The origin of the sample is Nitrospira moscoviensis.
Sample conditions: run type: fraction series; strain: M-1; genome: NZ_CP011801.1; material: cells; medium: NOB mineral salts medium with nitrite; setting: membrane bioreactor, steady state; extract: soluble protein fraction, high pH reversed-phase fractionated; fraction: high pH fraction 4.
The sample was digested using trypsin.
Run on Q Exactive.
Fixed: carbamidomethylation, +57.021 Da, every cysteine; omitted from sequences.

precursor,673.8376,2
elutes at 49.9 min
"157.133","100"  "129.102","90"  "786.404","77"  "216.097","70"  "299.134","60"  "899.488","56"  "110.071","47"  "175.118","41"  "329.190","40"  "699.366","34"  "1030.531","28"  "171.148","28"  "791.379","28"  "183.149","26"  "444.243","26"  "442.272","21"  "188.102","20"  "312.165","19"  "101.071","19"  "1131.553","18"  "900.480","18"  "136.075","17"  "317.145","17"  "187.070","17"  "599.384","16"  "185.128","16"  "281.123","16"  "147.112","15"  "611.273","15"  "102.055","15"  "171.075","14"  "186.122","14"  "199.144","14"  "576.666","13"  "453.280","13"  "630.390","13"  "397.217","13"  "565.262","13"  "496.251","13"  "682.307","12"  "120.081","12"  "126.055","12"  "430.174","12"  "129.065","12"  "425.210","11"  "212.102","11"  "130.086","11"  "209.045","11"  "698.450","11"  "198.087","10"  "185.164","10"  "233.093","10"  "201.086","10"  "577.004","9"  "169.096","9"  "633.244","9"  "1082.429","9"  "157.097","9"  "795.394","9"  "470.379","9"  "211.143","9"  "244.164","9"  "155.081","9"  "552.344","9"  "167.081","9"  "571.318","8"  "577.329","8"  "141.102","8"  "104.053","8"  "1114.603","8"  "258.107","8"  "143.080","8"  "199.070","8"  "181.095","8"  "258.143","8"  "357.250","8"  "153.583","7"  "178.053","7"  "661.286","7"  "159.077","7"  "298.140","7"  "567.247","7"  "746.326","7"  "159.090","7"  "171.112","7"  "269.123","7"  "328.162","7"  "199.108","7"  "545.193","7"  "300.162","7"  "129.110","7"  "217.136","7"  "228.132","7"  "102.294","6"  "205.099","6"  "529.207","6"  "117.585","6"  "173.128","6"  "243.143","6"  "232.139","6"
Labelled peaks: y(8)+ at 786.404; b(2)+ at 216.097; b(3)-H2O+ at 299.134; y(9)+ at 899.488; y(1)+ at 175.118; y(3)+ at 329.190; y(7)+ at 699.366; y(10)+ at 1030.531; y(4)+ at 442.272; a(2)+ at 188.102; y(3)-NH3+ at 312.165; y(11)+ at 1131.553; b(3)+ at 317.145; imm(E) at 102.055; b(4)-H2O+ at 430.174; b(2)-H2O+ at 198.087; y(5)+ at 571.318; imm(M) at 104.053; int. GAE at 258.107; b(2)-NH3+ at 199.070; int. LSG at 258.143; y(2)+ at 232.139
Candidate: NTTMLSGAELPGR
Assignment confidence: 0.99
Modified residues: none | Elemental formula: C55H95N17O20S | Theoretical neutral mass: 1345.6660 Da | Matched intensity: 36% | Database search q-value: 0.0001